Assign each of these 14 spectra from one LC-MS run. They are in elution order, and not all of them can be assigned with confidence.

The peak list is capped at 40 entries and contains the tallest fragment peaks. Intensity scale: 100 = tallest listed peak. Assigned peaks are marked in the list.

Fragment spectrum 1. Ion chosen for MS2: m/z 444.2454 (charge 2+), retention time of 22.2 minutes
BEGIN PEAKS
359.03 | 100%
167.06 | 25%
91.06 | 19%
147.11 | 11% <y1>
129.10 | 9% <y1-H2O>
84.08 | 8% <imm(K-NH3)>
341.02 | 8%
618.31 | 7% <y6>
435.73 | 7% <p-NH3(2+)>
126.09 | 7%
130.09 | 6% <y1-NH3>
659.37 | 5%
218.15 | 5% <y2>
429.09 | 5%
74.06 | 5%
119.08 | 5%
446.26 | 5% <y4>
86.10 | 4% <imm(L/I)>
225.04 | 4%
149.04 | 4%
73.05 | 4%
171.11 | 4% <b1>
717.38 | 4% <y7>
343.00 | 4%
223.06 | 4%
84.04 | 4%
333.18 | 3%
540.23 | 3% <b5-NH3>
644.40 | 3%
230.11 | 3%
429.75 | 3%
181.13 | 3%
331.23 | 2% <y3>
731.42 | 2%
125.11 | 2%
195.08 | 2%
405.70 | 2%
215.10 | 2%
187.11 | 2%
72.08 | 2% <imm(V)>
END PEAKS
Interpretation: (+42.01)-KVGDDIAK [0.90]

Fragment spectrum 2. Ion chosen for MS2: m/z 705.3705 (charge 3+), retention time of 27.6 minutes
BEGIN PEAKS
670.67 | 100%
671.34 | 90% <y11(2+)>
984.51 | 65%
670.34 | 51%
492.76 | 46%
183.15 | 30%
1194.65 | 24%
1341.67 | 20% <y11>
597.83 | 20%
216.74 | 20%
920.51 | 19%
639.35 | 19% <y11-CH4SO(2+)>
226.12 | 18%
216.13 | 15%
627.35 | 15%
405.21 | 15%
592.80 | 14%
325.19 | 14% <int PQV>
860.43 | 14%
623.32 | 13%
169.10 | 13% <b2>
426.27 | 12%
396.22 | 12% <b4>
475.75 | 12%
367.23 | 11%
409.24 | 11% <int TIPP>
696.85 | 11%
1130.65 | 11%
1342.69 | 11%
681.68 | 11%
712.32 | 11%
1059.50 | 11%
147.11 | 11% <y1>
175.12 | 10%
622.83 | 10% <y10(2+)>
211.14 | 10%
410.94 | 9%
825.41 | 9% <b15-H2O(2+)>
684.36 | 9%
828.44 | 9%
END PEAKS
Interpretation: APQVYTIPPPKEQM(+15.99)AKD(+57.02)K [0.15]; or APQVYTIPPPKE(+57.02)QM(+15.99)AKDK [0.10]; or APQVYTIPPPKEQM(+15.99)AK(+57.02)DK [0.05]; or APQVYTIPPPK(+57.02)EQM(+15.99)AKDK [0.05]; or anything else [0.65]
The peaks do not settle the modification site.

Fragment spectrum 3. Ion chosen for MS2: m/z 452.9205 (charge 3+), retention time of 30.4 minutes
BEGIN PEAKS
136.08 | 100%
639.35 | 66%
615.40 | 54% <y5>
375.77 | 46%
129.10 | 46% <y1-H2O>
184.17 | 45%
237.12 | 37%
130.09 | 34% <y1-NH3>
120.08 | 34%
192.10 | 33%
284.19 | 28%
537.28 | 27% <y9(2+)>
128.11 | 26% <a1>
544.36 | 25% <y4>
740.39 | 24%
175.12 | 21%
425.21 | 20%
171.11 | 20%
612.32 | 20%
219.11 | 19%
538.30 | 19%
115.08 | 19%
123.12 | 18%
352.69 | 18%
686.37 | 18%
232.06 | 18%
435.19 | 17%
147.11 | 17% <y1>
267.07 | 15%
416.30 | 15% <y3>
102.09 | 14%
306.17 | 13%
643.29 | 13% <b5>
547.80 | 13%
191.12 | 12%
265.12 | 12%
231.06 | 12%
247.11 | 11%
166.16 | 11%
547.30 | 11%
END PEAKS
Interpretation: (+42.01)-LKDDEVAQLRK [0.85]; or anything else [0.15]

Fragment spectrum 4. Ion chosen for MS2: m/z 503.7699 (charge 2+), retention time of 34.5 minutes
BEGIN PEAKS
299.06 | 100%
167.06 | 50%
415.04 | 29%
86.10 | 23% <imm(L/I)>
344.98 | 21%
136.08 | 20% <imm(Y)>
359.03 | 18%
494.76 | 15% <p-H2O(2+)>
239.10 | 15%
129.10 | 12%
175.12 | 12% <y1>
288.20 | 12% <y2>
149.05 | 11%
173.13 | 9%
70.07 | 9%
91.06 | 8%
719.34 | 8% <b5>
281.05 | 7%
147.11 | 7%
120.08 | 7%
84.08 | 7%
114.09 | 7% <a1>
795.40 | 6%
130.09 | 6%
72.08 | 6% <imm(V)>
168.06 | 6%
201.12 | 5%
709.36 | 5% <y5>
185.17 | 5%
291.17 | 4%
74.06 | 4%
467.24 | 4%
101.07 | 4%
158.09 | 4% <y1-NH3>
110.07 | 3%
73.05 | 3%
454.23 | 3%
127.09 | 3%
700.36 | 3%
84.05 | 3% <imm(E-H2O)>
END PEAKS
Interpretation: (+42.01)-VREYELR [0.30]; or anything else [0.70]

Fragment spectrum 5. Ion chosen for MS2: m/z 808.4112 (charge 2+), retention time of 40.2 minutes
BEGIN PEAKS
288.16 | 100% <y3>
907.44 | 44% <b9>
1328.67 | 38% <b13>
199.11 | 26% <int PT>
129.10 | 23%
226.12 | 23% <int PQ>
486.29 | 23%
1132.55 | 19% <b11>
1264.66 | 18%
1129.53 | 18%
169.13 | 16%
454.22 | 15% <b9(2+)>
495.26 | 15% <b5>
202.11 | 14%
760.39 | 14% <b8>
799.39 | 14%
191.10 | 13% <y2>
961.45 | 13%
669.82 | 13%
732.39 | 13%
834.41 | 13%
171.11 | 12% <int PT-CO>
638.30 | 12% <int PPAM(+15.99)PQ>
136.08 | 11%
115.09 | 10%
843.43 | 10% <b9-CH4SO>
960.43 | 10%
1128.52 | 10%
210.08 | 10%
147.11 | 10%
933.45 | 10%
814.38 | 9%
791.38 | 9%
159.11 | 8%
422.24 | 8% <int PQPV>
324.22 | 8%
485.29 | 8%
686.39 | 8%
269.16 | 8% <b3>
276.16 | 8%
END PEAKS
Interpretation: (+26.02)-GGKPEPPAM(+15.99)PQPVPTA [0.35]; or anything else [0.65]

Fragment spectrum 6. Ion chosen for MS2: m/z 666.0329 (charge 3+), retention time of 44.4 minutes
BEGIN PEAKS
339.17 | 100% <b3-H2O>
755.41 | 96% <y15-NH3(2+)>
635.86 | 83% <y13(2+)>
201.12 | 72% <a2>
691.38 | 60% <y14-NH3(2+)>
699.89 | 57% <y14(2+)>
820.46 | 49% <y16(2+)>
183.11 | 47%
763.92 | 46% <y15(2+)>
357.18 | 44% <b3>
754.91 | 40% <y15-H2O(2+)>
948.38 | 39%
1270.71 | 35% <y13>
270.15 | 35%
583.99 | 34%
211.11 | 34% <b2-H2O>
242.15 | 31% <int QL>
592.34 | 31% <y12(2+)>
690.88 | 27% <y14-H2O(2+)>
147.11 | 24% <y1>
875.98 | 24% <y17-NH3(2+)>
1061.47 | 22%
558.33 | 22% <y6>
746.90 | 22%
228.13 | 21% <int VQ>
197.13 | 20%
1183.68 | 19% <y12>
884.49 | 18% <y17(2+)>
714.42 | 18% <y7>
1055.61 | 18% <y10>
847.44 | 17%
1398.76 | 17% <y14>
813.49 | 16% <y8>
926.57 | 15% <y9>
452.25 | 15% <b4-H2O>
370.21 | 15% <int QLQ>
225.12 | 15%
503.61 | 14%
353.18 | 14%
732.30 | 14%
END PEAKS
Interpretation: Q(+0.98)VQLQQSGAELVRPGASVK [0.90]; or QVQ(+0.98)LQQSGAELVRPGASVK [0.05]
The peaks do not settle the modification site.

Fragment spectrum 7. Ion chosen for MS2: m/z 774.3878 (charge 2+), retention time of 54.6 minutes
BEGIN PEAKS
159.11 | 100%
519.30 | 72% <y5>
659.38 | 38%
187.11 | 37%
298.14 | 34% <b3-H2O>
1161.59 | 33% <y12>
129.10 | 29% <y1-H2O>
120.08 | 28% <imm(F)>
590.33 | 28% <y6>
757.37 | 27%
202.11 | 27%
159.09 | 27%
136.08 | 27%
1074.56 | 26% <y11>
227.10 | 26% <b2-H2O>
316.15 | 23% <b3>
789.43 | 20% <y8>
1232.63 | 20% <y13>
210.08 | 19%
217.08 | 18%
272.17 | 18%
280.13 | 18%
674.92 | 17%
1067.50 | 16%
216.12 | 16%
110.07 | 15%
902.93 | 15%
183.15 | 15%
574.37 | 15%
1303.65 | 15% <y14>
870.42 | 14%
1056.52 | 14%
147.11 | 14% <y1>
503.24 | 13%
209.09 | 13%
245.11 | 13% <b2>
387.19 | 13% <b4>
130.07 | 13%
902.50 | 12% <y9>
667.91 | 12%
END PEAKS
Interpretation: (+42.01)-TTAASGDLAQAPGAFK [0.80]; or anything else [0.20]

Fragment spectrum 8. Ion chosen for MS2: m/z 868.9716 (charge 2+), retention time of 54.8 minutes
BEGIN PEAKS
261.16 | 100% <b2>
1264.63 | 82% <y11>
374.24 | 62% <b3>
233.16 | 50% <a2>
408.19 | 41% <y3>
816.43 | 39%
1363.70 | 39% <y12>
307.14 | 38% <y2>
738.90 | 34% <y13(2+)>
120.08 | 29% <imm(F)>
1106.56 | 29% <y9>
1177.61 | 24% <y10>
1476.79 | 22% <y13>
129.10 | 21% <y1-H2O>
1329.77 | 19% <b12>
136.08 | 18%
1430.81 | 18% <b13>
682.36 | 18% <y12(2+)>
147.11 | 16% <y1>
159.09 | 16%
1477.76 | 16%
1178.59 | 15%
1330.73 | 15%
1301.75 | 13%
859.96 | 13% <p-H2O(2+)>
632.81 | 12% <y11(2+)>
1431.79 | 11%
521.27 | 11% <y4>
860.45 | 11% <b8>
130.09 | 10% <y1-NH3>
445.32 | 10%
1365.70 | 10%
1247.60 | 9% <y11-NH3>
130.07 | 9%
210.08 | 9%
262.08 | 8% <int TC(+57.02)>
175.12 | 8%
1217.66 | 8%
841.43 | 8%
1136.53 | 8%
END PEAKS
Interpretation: FLLVSAGD(+57.02)RVTITC(+57.02)K [0.70]; or anything else [0.30]

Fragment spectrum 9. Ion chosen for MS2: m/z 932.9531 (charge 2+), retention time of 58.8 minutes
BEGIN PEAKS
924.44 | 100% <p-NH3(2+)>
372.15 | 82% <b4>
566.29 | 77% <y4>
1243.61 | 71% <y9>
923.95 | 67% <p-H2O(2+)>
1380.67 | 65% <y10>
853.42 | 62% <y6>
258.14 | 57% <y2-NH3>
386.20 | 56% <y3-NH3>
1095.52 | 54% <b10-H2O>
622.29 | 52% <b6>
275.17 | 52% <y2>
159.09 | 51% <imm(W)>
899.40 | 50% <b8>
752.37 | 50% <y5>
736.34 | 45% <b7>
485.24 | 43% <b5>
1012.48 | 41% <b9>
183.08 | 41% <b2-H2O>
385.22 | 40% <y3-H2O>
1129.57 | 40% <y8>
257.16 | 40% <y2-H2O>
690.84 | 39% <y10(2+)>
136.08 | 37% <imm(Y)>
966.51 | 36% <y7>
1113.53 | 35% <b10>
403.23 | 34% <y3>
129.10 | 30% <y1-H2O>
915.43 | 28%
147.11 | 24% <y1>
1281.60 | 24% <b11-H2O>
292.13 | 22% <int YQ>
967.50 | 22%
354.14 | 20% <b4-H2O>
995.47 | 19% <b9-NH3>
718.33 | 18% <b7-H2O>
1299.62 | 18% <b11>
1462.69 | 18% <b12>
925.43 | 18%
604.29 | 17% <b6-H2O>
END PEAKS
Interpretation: (+42.01)-ASGNIHNYLTWYQQK [0.90]

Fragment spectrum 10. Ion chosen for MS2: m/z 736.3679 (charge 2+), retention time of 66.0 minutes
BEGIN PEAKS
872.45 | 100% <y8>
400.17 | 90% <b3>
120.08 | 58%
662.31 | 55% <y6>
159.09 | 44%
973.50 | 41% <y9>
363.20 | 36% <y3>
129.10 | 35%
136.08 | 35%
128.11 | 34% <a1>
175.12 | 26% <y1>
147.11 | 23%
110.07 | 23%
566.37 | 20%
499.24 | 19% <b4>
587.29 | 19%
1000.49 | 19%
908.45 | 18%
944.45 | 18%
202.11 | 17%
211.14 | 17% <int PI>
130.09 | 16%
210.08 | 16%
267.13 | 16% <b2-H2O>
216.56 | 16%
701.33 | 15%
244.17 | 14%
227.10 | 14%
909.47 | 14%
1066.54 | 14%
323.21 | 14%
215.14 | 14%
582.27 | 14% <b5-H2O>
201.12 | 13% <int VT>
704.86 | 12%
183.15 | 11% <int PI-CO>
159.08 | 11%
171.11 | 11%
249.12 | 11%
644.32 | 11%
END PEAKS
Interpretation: (+42.01)-IEDVTPIPSDSTR [0.90]

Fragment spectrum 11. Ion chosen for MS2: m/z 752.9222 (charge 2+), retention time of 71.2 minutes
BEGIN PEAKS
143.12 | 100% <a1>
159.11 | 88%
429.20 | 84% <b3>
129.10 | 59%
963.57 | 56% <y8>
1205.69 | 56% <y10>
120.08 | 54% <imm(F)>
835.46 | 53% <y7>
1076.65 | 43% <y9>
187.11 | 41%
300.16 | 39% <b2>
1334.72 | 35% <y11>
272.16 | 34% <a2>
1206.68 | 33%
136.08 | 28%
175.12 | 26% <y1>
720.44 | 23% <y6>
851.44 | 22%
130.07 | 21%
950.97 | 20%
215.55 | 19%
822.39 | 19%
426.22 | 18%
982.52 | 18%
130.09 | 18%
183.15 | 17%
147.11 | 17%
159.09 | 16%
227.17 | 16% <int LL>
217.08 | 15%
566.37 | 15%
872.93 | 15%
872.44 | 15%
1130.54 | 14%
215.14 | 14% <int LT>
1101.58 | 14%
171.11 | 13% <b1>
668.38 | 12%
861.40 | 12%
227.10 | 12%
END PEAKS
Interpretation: (+57.02)-IEEIKDFLLTAR [0.80]; or anything else [0.20]

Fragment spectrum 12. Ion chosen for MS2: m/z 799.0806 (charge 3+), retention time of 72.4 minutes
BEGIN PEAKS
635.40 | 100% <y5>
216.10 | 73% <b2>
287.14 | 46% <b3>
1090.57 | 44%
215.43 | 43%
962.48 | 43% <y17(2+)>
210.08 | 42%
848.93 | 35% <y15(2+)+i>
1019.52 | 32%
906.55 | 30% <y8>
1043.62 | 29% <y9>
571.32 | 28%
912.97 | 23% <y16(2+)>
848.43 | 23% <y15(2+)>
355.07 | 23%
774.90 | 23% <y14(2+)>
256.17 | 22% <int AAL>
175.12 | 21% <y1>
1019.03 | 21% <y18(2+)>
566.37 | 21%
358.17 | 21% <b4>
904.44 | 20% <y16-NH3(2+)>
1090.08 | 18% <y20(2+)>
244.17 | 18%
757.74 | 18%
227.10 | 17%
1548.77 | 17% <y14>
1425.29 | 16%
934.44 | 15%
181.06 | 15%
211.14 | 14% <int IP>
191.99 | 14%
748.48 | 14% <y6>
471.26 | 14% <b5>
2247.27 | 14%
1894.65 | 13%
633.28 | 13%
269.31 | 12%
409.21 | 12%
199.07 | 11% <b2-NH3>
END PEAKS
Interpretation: SQAALVEFGADFDHSAIPIHIR picked at isotope +1 [0.99]

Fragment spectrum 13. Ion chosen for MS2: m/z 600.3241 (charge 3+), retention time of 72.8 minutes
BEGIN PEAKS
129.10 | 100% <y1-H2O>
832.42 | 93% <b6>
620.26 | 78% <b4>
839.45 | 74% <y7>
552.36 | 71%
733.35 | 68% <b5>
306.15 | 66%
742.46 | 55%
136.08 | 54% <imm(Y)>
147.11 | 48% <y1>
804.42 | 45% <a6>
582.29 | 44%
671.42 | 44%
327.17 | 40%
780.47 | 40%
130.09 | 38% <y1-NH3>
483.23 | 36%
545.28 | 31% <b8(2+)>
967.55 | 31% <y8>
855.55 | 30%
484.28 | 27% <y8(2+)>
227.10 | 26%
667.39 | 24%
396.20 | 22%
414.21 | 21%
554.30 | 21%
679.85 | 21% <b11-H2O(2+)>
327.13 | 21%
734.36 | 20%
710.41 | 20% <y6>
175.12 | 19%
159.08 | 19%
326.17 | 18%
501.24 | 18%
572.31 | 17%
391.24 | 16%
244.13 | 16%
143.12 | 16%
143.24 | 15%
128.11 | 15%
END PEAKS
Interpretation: (+42.01)-RYEEIVKEVSTYIK [0.35]; or anything else [0.65]

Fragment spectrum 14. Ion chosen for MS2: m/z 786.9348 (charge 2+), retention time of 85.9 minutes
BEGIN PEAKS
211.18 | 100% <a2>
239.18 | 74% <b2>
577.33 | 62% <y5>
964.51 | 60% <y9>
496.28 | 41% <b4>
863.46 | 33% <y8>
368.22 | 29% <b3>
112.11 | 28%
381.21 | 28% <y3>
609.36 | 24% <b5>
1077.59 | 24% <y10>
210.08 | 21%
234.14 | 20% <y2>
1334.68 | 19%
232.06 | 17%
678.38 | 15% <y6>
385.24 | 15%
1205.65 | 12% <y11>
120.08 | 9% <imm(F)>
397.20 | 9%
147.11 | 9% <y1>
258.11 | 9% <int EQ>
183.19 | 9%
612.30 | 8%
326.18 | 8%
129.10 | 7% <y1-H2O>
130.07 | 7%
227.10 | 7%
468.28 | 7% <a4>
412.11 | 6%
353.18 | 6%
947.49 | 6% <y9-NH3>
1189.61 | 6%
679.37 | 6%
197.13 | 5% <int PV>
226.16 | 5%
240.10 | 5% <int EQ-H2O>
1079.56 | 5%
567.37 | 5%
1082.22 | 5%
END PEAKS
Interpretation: (+26.02)-VLEQLTGQTPVFSK [0.85]; or anything else [0.15]

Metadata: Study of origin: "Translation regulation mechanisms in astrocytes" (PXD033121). The sample material stems from Mus musculus. Protein cleavage by trypsin. The instrument in this experiment was Q Exactive HF; ions were fragmented by HCD.